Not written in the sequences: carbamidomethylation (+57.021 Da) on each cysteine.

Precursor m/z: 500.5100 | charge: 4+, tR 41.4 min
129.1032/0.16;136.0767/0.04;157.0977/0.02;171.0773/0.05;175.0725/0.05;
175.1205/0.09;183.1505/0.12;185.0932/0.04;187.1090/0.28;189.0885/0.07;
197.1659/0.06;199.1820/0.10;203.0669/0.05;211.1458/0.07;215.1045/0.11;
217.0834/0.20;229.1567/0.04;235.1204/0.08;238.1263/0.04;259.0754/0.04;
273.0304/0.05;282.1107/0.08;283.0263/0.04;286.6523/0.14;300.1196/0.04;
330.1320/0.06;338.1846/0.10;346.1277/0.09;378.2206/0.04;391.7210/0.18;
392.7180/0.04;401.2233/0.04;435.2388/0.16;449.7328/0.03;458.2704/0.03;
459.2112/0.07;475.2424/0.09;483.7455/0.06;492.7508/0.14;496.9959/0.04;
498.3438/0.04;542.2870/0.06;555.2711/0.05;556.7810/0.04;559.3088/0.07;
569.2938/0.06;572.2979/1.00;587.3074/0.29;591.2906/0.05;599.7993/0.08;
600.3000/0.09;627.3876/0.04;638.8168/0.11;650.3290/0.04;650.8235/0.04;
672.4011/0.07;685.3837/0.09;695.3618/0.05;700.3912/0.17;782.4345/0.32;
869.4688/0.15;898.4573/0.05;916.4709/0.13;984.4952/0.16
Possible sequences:
* KISEELTDVDSPLPHYR	90%
Modifications: none
Elemental formula: C88H139N23O30
Precursor error: +2.5 ppm
Explained intensity: 85%
Measured neutral mass: 1998.011 Da
Order not shown by the fragments: K1-E5
Peak labels: 136.0767 (Y immonium); 157.0977 (internal SP-CO); 175.0725 (internal DS-CO); 175.1205 (y1); 183.1505 (internal PL-CO); 185.0932 (internal SP); 187.1090 (internal DV-CO); 189.0885 (internal SE-CO); 203.0669 (internal DS); 211.1458 (internal PL); 215.1045 (internal DV); 217.0834 (internal SE); 235.1204 (internal PH); 238.1263 (y3^2); 282.1107 (internal DSP-H2O); 286.6523 (y4^2); 300.1196 (internal DSP); 330.1320 (internal DVD); 338.1846 (y2); 346.1277 (internal SEE); 391.7210 (y6^2); 401.2233 (b7^2); 435.2388 (y7^2); 449.7328 (b8-H2O^2); 459.2112 (internal ISEE); 475.2424 (y3); 483.7455 (y8-H2O^2); 492.7508 (y8^2); 542.2870 (y9^2); 555.2711 (y4-NH3); 556.7810 (b10-H2O^2); 559.3088 (a5); 569.2938 (b5-H2O); 572.2979 (y4); 587.3074 (b5); 591.2906 (y10-NH3^2); 599.7993 (y10^2); 600.3000 (b11-H2O^2); 650.3290 (y11^2); 672.4011 (a6); 685.3837 (y5); 700.3912 (b6); 782.4345 (y6); 869.4688 (y7); 898.4573 (b8-H2O); 916.4709 (b8); 984.4952 (y8)

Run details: The sample originates from Homo sapiens. Method used for fragmentation: HCD.